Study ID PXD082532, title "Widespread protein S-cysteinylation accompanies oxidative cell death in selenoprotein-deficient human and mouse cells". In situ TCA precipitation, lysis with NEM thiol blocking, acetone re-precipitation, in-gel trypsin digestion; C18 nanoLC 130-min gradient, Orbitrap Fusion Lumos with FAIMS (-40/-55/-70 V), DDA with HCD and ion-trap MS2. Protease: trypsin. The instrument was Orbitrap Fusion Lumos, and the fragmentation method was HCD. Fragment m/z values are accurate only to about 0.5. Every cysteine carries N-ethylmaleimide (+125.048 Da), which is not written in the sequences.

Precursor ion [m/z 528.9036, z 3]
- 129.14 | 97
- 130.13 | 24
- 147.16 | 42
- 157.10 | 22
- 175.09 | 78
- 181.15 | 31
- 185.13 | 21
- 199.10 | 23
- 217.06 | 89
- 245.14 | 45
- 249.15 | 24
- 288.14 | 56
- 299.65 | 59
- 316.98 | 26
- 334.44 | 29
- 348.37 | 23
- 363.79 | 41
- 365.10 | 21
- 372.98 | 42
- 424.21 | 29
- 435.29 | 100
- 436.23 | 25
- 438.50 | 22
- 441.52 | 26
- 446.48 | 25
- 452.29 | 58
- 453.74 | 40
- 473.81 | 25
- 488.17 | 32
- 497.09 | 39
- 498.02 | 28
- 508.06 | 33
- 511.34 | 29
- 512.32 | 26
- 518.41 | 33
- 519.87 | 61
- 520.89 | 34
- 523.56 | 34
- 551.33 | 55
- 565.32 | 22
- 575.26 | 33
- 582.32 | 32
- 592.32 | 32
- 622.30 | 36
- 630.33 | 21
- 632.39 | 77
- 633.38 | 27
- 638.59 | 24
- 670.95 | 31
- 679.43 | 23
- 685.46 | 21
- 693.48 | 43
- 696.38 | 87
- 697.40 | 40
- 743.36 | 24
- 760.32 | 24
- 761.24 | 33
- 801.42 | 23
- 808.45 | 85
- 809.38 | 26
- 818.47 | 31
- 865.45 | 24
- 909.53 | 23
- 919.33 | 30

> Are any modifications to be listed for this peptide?
Yes, this peptide carries oxidation on M10.

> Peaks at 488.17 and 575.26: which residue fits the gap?
Observed difference: 87.09. Matching residue: serine (S). Residue mass: 87.03.

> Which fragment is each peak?
157.10 is y1-H2O, 175.09 is y1, 217.06 is a2, 288.14 is y2, 435.29 is y3, 436.23 is y3 isotope, 488.17 is b4, 565.32 is y4-NH3, 575.26 is b5, 582.32 is y4, 670.95 is y11++, 696.38 is y5, 697.40 is y5 isotope, 760.32 is b7

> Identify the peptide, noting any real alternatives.
DEKDSQGENM(ox)FLR (99%)

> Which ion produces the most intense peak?
Assignment for m/z 435.29: y3, i.e. the last 3 residues (FLR), charge 1+.

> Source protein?
Nuclear pore complex protein Nup93 (NUP93, Q8N1F7, Homo sapiens), residues 556 to 568 (not unique: other genes encoding it, 1).